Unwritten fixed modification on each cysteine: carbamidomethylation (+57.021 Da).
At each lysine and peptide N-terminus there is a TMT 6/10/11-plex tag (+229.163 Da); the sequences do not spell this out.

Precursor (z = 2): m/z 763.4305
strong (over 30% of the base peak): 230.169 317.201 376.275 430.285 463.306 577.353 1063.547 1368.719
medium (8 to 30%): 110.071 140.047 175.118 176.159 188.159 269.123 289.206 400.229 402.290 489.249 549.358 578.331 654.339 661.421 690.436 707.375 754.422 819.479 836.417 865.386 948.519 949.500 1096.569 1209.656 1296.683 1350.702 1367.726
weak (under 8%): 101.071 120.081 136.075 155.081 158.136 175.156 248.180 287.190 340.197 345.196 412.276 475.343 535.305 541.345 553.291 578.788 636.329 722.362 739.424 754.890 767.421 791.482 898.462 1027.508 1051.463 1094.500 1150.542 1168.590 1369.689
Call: SLFLEEDSK
Assignment confidence: 99%
Molecular formula: C63[13C]8H114N12[15N]2O22
Calculated mass: 1524.8441 Da
Error: +1.5 ppm
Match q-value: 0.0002
Taxon: Nematostella vectensis
Neutral mass: 1524.846 Da
Stretches of unproven order: none
Ion assignments: imm. F at 120.08 | tag ion at 230.17 | a1 at 289.21 | b1 at 317.20 | y1 at 376.28 | a2 at 402.29 | b2-H2O at 412.28 | b2 at 430.29 | y2 at 463.31 | a3 at 549.36 | b3 at 577.35 | y3 at 578.33 | b4 at 690.44 | y4 at 707.38 | prec-H2O++ at 754.42 | a5 at 791.48 | b5 at 819.48 | y5 at 836.42 | b6 at 948.52 | y6 at 949.50 | b7 at 1063.55 | y7 at 1096.57 | y8 at 1209.66

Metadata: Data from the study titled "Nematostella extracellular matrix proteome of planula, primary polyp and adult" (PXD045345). The sample derives from Nematostella vectensis. Experimental condition: material: decellularized mesoglea (extracellular matrix). The peptides come from proteins digested with trypsin. MS instrument: Q Exactive.